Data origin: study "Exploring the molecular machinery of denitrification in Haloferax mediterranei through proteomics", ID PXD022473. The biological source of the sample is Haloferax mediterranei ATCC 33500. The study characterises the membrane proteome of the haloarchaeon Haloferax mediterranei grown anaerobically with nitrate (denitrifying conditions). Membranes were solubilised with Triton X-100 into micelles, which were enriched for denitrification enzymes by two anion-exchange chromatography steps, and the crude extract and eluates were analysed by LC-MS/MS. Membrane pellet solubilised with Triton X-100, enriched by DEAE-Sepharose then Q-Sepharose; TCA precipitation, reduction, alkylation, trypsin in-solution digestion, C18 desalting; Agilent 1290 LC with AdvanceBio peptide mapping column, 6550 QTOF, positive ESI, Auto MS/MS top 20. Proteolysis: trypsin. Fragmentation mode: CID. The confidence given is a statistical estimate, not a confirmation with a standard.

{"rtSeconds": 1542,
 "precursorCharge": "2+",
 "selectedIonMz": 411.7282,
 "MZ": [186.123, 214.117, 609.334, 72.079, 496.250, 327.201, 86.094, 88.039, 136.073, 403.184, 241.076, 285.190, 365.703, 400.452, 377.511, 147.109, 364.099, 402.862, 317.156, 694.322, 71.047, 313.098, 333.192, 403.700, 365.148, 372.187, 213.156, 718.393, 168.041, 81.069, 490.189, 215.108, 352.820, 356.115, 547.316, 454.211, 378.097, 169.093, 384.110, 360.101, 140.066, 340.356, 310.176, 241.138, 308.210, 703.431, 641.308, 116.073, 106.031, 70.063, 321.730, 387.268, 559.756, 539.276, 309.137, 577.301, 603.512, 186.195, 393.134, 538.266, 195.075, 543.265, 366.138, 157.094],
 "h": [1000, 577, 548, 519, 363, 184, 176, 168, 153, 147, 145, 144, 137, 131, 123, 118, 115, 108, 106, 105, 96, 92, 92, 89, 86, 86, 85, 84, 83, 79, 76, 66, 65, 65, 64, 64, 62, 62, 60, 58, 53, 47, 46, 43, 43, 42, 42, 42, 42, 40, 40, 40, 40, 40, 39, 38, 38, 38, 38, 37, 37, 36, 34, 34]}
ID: NVLYTGR (80%)
Precursor neutral mass: 821.442 Da
Annotation: {"333.192": "y3", "496.250": "y4", "609.334": "y5", "214.117": "b2", "327.201": "b3", "310.176": "b3-NH3", "186.123": "a2", "72.079": "V immonium", "86.094": "L/I immonium", "136.073": "Y immonium"}